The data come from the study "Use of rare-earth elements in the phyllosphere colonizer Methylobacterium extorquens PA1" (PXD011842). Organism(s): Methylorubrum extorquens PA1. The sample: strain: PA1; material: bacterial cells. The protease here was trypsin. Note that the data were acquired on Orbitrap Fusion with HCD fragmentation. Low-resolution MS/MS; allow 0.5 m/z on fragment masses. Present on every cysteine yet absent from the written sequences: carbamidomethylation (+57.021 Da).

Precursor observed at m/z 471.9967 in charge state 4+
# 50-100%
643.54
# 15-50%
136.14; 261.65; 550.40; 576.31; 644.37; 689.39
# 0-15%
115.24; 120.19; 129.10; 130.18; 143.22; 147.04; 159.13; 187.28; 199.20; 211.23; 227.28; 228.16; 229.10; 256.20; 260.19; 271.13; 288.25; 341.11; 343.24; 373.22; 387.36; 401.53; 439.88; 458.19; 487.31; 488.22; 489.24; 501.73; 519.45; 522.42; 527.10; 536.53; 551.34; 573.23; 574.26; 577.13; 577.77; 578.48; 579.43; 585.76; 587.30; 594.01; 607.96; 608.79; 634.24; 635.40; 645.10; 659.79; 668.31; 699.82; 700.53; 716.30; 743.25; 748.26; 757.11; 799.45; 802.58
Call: MRVYYDRDADLNLIK
Probability correct: 99%
Close rivals: -
Modifications: none; Elemental formula: C83H133N23O25S; Monoisotopic mass: 1883.9564 Da; Error: +0.7 ppm; Bonds covered: 9 of 14; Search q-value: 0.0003; Protein's organism: Methylorubrum extorquens; Residues the ladder does not order: M1-R2, Y5-A9
Fragment annotation: 643.54 = b10^2, 136.14 = immonium Y, 550.40 = b8^2 or b4, 147.04 = y1, 487.31 = y4, 757.11 = b12^2, 288.25 = b2, 260.19 = y2, 585.76 = b9^2, 129.10 = y1-H2O, 271.13 = b2-NH3, 373.22 = y3, 668.31 = y11^2, 488.22 = y4 M+1, 799.45 = y13^2, 387.36 = b3